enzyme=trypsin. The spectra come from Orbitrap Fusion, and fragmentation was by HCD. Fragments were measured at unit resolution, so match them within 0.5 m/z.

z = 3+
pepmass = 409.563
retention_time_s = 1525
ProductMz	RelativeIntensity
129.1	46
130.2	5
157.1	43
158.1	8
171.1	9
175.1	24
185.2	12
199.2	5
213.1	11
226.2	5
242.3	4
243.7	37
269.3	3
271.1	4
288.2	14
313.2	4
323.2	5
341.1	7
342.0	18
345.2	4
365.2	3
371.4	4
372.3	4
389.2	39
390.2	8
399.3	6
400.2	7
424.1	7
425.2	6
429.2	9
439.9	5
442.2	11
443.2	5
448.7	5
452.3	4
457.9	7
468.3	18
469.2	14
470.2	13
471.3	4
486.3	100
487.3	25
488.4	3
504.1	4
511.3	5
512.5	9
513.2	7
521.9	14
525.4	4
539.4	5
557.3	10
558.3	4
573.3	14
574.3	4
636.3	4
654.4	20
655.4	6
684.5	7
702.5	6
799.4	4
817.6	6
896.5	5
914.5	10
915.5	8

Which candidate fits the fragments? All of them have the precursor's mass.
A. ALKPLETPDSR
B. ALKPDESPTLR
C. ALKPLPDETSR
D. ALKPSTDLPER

Choose B, ALKPDESPTLR.

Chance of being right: 0.99
Marked peaks:
175.1	y1
288.2	y2
389.2	y3
486.3	y4
243.7	y4++
573.3	y5
702.5	y6
817.6	y7
914.5	y8
457.9	y8++
521.9	y9++
185.2	b2
313.2	b3
525.4	b5
654.4	b6
372.3	y3-NH3
468.3	y4-H2O
799.4	y7-H2O
896.5	y8-H2O
390.2	y3 isotope
487.3	y4 isotope
574.3	y5 isotope
655.4	b6 isotope